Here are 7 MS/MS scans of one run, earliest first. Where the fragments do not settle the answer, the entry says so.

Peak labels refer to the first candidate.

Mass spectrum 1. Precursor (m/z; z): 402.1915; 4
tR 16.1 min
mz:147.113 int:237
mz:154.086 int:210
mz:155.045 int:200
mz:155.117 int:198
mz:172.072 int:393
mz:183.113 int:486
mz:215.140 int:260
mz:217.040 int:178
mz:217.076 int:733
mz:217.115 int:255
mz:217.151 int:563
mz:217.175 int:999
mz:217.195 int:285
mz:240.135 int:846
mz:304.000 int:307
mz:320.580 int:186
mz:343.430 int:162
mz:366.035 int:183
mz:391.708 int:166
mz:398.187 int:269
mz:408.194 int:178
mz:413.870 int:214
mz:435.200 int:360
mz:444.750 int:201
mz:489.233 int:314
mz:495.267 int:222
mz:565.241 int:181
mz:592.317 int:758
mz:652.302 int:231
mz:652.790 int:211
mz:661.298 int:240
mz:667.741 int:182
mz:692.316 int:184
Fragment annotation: 147.113 is y1, 155.045 is b2-17, 172.072 is b2, 398.187 is y10^3, 489.233 is y8^2, 495.267 is y4, 592.317 is y5, 652.790 is b12-18^2, 661.298 is y11^2
Suggested sequence: GNIETNHTM[Oxidation]PPNHK
Est. probability: 0.99
Molecular formula: C66H104N22O23S | Bond coverage: 7 of 13 | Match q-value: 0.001

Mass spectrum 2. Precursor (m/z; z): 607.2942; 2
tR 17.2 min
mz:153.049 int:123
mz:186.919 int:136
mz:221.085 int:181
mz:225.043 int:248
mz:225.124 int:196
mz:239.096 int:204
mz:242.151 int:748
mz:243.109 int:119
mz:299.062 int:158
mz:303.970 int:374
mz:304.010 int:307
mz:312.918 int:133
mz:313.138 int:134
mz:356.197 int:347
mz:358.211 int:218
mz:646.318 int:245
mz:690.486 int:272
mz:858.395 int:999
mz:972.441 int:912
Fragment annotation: 225.124 is b2-17, 242.151 is b2, 243.109 is internal QN, 356.197 is b3, 358.211 is y3, 646.318 is y6, 858.395 is y8, 972.441 is y9
Suggested sequence: LQNPDSSNPNK
Est. probability: 0.90
Molecular formula: C49H80N16O20 | Bond coverage: 4 of 10 | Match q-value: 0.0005

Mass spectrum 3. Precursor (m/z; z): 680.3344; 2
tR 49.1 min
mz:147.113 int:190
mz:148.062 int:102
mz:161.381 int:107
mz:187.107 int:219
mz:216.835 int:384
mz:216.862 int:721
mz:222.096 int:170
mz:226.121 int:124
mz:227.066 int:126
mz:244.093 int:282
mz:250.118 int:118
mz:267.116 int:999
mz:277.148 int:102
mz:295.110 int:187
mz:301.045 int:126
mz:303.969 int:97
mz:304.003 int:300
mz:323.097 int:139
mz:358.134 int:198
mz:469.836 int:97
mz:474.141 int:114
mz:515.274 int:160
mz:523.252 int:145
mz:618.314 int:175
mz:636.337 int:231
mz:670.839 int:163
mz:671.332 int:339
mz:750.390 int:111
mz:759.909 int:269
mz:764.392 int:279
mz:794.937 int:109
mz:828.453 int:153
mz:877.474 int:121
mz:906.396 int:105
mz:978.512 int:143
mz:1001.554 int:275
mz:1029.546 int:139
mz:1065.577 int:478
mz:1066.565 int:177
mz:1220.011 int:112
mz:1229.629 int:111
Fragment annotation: 147.113 is y1, 267.116 is a2, 295.110 is b2, 523.252 is y4, 636.337 is y5, 671.332 is precursor-18^2, 764.392 is y6, 877.474 is y7, 978.512 is y8, 1001.554 is y9-64
Suggested sequence: MYSTLQLM[Oxidation]QTK
Est. probability: 0.99
Molecular formula: C58H98N14O19S2 | Bond coverage: 7 of 10 | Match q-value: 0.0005

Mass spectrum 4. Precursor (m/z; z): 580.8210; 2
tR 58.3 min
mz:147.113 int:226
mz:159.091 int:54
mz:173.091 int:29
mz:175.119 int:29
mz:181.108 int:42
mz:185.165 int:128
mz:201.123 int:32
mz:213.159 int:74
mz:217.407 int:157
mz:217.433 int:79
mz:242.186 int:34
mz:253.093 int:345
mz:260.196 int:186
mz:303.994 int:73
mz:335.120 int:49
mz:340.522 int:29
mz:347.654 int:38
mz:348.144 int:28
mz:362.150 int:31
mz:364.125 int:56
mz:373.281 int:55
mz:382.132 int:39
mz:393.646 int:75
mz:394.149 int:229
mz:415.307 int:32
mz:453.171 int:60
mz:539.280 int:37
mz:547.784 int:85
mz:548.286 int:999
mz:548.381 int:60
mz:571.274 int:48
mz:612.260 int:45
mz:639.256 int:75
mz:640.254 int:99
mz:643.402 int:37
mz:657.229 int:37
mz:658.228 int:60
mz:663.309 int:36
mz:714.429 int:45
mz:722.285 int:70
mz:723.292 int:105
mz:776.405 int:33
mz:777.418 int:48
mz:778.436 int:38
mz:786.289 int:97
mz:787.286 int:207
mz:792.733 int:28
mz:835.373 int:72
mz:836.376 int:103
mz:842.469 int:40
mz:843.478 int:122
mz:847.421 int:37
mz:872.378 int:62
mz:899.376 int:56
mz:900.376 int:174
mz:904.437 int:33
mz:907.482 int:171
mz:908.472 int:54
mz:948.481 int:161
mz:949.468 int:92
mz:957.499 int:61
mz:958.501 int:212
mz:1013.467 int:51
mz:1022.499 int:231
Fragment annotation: 147.113 is y1, 185.165 is a2, 213.159 is b2, 663.309 is y6, 776.405 is y7, 847.421 is y8, 948.481 is y9, 957.499 is b9
Suggested sequence: IVTAIEQAMGK
Est. probability: 0.90
Molecular formula: C50H89N13O16S | Bond coverage: 6 of 10 | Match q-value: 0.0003

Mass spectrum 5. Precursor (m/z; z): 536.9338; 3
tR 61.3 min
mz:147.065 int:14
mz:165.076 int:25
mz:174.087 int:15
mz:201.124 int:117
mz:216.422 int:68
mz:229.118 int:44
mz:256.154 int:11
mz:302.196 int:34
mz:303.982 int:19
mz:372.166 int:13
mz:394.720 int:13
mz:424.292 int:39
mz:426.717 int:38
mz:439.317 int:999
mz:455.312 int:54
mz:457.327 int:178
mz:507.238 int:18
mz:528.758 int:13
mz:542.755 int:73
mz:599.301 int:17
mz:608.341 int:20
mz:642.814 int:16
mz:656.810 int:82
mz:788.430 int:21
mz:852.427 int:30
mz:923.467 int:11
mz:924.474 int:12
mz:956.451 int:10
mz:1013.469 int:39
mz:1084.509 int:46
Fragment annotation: 174.087 is a2, 394.720 is y7-64^2, 426.717 is y7^2, 542.755 is b10-18^2, 608.341 is y5, 788.430 is y7-64, 852.427 is y7, 923.467 is y8, 924.474 is y8 13C, 1084.509 is b10-18
Suggested sequence: NSSFHIAPM[Oxidation]TFNVK
Est. probability: 0.60

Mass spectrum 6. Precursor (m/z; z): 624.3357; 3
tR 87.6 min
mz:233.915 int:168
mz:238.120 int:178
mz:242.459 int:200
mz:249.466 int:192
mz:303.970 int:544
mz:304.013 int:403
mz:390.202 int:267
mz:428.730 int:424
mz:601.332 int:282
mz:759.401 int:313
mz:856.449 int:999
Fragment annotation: 390.202 is b3, 428.730 is y8^2, 601.332 is y5, 759.401 is y7, 856.449 is y8
Suggested sequence: EFILVQADVPSAPSIER
Est. probability: 0.90
Molecular formula: C84H135N21O27 | Bond coverage: 4 of 16 | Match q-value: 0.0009

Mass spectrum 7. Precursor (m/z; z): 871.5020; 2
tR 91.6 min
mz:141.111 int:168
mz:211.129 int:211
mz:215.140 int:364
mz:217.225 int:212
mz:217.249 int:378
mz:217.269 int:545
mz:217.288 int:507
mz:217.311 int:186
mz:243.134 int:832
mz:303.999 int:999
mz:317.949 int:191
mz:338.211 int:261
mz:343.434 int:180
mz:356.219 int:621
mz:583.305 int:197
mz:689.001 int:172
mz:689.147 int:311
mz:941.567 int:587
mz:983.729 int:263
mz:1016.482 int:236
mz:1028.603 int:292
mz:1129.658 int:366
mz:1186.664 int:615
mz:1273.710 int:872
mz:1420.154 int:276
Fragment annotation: 215.140 is a2, 243.134 is b2, 338.211 is b3-18, 356.219 is b3, 941.567 is y9, 1028.603 is y10, 1129.658 is y11, 1186.664 is y12, 1273.710 is y13
Suggested sequence: ELLLSGTSPTAEALVLK
Est. probability: 0.90
Molecular formula: C78H136N18O26 | Bond coverage: 7 of 16 | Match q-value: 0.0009

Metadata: This one is from Danio rerio. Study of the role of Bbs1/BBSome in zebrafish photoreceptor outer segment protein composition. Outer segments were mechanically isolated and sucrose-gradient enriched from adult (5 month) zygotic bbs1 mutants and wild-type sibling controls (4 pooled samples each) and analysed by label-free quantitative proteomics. Recorded for this sample: material: photoreceptor outer segments (retina); genotype: bbs1 knockout; time: adult, 5 months; extract: sucrose gradient enriched outer segments. Protein digestion was performed with trypsin. Fragmentation by HCD; spectra measured on Q Exactive HF.